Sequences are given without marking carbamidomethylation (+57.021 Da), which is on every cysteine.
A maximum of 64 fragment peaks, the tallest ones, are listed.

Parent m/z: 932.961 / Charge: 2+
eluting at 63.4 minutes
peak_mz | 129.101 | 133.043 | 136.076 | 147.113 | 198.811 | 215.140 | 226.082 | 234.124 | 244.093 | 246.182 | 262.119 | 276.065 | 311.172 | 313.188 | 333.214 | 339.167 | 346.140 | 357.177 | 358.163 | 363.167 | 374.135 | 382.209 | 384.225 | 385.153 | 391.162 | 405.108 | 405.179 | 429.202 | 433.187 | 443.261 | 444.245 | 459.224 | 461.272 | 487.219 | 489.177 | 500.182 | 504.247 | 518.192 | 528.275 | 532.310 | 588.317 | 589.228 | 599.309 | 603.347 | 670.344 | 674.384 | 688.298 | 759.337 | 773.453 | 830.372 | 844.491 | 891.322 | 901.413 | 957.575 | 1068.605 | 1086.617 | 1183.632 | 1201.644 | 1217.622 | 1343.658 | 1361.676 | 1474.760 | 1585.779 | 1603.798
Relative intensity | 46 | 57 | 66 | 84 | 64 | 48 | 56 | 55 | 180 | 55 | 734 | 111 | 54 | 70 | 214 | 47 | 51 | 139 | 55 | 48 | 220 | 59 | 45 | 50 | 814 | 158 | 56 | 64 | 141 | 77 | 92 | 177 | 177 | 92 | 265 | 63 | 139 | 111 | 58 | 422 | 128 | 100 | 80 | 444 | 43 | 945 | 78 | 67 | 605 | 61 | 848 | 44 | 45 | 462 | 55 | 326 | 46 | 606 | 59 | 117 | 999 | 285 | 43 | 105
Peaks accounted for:
- 129.101: y1-H2O
- 133.043: immonium C(cam)
- 147.113: y1
- 226.082: internal NE-H2O
- 234.124: a2
- 244.093: internal NE
- 246.182: y2
- 262.119: b2
- 276.065: internal CD
- 313.188: internal AVAA
- 333.214: y3
- 339.167: internal NEL-H2O
- 357.177: internal NEL
- 358.163: internal DEL
- 363.167: a3
- 374.135: b3-NH3
- 391.162: b3
- 405.108: internal CDE
- 429.202: internal DELA
- 443.261: y4-H2O
- 444.245: y4-NH3
- 461.272: y4
- 487.219: b4-NH3
- 504.247: b4
- 518.192: internal ELCD
- 532.310: y5
- 603.347: y6
- 674.384: y7
- 773.453: y8
- 844.491: y9
- 891.322: b7-NH3
- 957.575: y10
- 1068.605: y11-H2O
- 1086.617: y11
- 1183.632: y12-H2O
- 1201.644: y12
- 1343.658: y13-H2O
- 1361.676: y13
- 1474.760: y14
- 1585.779: y15-H2O
- 1603.798: y15
Best hit: FNELCDELAVAAAQSVK [confident]
Bonds covered: 15 of 16 | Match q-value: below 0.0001 | Protein: Ribonuclease H (rnhA, A0A7H8VML9) | Protein positions: 135-151

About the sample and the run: The sample: organism: Treponema phagedenis; material: cell pellet. The proteins were cleaved with trypsin. The spectra were recorded on Q Exactive.